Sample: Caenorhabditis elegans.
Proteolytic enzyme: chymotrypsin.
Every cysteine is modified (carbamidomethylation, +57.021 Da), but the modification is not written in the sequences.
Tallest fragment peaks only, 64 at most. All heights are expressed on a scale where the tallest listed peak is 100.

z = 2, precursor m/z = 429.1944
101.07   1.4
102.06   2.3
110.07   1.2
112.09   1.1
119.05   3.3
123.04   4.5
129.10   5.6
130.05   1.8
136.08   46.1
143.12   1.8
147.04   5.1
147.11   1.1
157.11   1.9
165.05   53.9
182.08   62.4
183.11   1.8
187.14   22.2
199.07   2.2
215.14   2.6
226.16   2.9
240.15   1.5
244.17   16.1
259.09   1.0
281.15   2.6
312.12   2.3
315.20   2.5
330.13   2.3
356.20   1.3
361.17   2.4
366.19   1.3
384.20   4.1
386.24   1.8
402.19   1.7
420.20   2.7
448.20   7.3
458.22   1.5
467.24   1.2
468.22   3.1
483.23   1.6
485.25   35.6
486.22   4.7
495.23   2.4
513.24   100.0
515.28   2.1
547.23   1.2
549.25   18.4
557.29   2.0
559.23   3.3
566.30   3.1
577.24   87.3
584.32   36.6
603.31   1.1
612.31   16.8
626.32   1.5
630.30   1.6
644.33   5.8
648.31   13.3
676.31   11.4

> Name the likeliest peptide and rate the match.
RM[Oxidation]GSEVY (firm, 99%)

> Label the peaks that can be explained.
E immonium (102.06) | R-17 immonium (112.09) | Y immonium (136.08) | y1 (182.08) | b2-64 (240.15) | y2 (281.15) | b3 (361.17) | b4-64 (384.20) | a4 (420.20) | b4 (448.20) | b5-64 (513.24) | a5 (549.25) | b5-18 (559.23) | b5 (577.24) | b6-64 (612.31) | a6 (648.31) | b6 (676.31)

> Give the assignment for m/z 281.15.
Peak m/z 281.15 -> y2: the last 2 residues (VY), charge 1+.

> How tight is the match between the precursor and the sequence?
m/z (calc) = 429.1947; error = -0.8 ppm.

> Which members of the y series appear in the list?
y1 and y2.

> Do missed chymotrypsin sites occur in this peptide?
It has none.